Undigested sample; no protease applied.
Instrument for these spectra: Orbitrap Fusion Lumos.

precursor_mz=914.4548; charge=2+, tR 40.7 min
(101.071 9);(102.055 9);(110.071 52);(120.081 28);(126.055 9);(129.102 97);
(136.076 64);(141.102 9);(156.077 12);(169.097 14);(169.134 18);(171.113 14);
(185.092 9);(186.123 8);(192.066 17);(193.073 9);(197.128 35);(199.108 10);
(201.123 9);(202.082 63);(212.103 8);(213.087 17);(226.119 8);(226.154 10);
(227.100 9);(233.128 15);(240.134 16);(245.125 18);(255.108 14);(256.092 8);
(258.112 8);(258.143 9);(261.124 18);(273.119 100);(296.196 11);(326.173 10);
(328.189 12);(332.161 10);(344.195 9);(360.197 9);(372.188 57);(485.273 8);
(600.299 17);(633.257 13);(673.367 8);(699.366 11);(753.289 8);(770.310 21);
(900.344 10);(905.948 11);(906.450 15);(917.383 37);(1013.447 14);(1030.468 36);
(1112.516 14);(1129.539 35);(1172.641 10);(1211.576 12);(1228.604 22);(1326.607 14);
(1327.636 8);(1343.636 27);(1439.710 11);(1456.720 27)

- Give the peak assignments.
  110.071 imm. H, 120.081 imm. F, 171.113 internal AV, 202.082 b2, 240.134 internal SAV-H2O, 245.125 a3, 255.108 b3-H2O, 256.092 b3-NH3, 258.143 internal SAV, 273.119 b3, 328.189 internal VLD, 344.195 a4, 372.188 b4, 485.273 b5, 600.299 b6, 633.257 y5, 699.366 b7, 753.289 y6-NH3, 770.310 y6, 905.948 prec-NH3²⁺, 906.450 prec-NH3²⁺ 13C, 917.383 y7, 1013.447 y8-NH3, 1030.468 y8, 1112.516 y9-NH3, 1129.539 y9, 1211.576 y10-NH3, 1228.604 y10, 1326.607 y11-NH3, 1343.636 y11, 1456.720 y12

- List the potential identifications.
  NSAVLDVVIFHRDDNN [confident, 99%]

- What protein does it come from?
  Allergen Cr-PI (LOC103514781, A0A1S4EI64), residues 999 to 1014.

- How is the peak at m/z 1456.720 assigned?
  Ion y12 is the peak at m/z 1456.720: the last 12 residues (LDVVIFHRDDNN), charge 1+.

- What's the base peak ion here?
  The identity of the m/z 273.119 peak is b3: the first 3 residues (NSA), charge 1+.